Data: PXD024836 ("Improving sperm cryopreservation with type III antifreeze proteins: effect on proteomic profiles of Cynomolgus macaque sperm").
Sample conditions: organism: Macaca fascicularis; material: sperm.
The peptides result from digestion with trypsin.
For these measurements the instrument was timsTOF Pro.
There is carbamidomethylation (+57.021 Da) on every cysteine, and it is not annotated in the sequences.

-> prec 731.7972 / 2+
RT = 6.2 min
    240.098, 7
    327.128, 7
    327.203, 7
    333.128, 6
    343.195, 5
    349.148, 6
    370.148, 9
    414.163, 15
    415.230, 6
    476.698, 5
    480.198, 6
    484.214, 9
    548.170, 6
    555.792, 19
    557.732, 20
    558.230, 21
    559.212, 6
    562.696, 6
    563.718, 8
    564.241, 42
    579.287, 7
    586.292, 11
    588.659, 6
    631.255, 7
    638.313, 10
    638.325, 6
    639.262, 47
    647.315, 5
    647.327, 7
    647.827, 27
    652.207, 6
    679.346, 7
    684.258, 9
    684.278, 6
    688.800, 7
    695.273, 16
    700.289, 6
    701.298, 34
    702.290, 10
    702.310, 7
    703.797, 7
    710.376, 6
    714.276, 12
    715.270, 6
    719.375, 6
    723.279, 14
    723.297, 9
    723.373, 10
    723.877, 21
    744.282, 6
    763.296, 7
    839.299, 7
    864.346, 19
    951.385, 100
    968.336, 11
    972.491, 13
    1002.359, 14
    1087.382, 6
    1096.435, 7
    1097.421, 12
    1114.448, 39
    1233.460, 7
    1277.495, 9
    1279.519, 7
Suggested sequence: GQYYSYHCQEK
Confidence: high
Formula: C64H87N17O21S
Calculated monoisotopic mass: 1461.5983 Da
Error: -12.6 ppm
Bond coverage: 5 of 10
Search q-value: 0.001
Observed mass: 1461.580 Da
Cleavage: one end was not made by the enzyme
Assignments: {"349.148": "b3", "414.163": "internal-YYS", "557.732": "y8^2", "558.230": "y8^2 iso1", "564.241": "y4", "639.262": "y9^2", "684.278": "y5-17", "701.298": "y5", "951.385": "y7", "1096.435": "y8-18", "1097.421": "y8-17", "1114.448": "y8"}